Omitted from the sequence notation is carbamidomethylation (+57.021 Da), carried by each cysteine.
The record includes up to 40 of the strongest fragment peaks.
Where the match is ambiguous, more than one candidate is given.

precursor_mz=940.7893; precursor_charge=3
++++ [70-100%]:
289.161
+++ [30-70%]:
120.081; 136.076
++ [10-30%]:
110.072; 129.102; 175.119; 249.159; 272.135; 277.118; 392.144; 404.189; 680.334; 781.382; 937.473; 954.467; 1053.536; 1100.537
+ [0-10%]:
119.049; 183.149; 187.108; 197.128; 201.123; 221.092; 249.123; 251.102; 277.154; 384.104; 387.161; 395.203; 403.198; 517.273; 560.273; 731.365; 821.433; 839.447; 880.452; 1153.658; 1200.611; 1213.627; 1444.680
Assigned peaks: y1+ 175.119 | y2+ 289.161 | y3+ 404.189 | y4+ 517.273 | y5+ 680.334 | y6+ 781.382 | y7+ 880.452 | y8+ 937.473 | y9+ 1100.537 | y10+ 1213.627 | b4+ 395.203 | b8+ 839.447 | b9+ 954.467 | b10+ 1053.536 | b11+ 1200.611 | b13+ 1444.680 | y2-NH3+ 272.135 | y3-NH3+ 387.161 | b8-H2O+ 821.433 | internal LS 201.123 | internal YG 221.092 | internal FE-CO 249.123 | internal YI-CO 249.159 | internal FE 277.118 | internal YI 277.154 | internal FED 392.144 | internal PFSID 560.273 | imm. H 110.072 | imm. F 120.081 | imm. Y 136.076
Shortlist:
* GLSHPFSIDVFEDYIYGVTYIN[+0.9840]NR (confidence 0.95)
Precursor error: +0.6 ppm
Bonds covered: 16 of 23
Protein: Prolow-density lipoprotein receptor-related protein 1 (LRP1, Q07954)
Residues: 4088-4111

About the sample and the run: The sample was obtained from Homo sapiens. Sample details: material: primary fibroblasts; treatment: untreated control; extract: cytoplasmic fraction; method: LC-MS/MS data-dependent, Q Exactive, label-free. Digestion was done with trypsin. Note that fragmentation was by HCD.